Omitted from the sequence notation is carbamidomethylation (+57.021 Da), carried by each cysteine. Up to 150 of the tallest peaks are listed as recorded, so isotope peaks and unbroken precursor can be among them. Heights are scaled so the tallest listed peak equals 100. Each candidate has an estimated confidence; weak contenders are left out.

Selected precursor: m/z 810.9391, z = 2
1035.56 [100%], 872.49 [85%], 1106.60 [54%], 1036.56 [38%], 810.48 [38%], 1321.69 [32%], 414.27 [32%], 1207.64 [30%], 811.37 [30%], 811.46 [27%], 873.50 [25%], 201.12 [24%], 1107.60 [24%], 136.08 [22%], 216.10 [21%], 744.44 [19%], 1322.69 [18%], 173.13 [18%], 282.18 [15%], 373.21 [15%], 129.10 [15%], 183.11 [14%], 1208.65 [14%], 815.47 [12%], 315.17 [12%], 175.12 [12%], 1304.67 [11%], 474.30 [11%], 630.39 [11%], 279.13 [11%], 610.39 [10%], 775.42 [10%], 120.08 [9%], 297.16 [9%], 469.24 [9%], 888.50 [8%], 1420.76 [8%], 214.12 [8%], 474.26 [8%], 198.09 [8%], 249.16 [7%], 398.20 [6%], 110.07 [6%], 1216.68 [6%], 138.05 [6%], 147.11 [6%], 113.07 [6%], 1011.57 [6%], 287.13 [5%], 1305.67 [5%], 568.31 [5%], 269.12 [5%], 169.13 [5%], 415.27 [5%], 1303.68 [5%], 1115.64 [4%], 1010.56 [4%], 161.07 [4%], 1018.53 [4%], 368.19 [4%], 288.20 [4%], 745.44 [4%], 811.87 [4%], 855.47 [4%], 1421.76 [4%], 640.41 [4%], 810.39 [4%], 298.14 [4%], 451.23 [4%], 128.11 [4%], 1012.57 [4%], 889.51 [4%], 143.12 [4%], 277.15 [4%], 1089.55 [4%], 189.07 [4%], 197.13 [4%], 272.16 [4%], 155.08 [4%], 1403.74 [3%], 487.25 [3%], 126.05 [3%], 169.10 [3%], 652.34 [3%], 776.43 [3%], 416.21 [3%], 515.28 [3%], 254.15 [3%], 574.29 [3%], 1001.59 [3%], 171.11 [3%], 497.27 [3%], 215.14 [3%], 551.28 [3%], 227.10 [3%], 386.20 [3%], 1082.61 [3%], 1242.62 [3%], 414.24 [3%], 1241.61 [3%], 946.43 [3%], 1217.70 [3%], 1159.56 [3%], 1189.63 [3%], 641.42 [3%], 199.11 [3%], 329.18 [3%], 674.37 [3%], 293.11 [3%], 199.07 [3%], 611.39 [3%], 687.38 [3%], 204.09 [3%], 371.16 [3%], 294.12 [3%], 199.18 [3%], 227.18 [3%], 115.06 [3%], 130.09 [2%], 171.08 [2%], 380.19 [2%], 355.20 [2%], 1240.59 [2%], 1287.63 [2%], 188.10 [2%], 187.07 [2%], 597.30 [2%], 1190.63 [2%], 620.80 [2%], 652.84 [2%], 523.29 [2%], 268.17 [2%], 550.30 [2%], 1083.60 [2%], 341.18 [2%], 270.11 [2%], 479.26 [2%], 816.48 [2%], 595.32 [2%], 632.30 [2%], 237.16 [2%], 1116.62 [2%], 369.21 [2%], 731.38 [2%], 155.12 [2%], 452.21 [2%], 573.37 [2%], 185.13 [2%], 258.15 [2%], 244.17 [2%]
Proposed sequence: VTVNTAYGANGVSVLR (0.99)
Molecular formula: C70H117N21O23
Monoisotopic mass: 1619.8631 Da
Share of listed intensity explained: 59%
Cleavages seen: 13 of 15
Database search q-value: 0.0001
Source protein: Neuroplastin (NPTN, A0A3Q1LL79)
Protein positions: 87-102
Fragment assignments: 1035.56: y10, 872.49: y9, 1106.60: y11, 1036.56: y10 iso1, 1321.69: y13, 1207.64: y12, 873.50: y9 iso1, 201.12: b2, 1107.60: y11 iso1, 136.08: imm(Y), 216.10: int NT, 744.44: y7, 1322.69: y13 iso1, 173.13: a2, 282.18: b3-H2O, 183.11: b2-H2O, 1208.65: y12 iso1, 815.47: y8, 315.17: int TVN, 175.12: y1, 1304.67: y13-NH3, 474.30: y4, 630.39: y6, 297.16: int TVN-H2O, 1420.76: y14, 214.12: int VN, 198.09: int NT-H2O, 287.13: int NTA, 1305.67: y13-NH3 iso1, 568.31: b6-H2O, 269.12: int NTA-H2O, 1303.68: y13-H2O, 1018.53: y10-NH3, 288.20: y2, 745.44: y7 iso1, 855.47: y9-NH3, 1421.76: y14 iso1, 652.34: y13-H2O(2+), 416.21: int TVNT, 515.28: b5, 497.27: b5-H2O, 386.20: int VNTA, 414.24: b4, 1189.63: y12-H2O, 188.10: int NT-CO, 816.48: y8 iso1, 595.32: y12-H2O(2+), 731.38: b7-H2O, 573.37: y5

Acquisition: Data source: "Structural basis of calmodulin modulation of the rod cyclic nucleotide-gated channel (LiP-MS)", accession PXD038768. The specimen is from Bos taurus. Sample details: material: rod outer segment membranes. The proteins underwent trypsin digestion. Which instrument and fragmentation? Orbitrap Exploris 480 and HCD.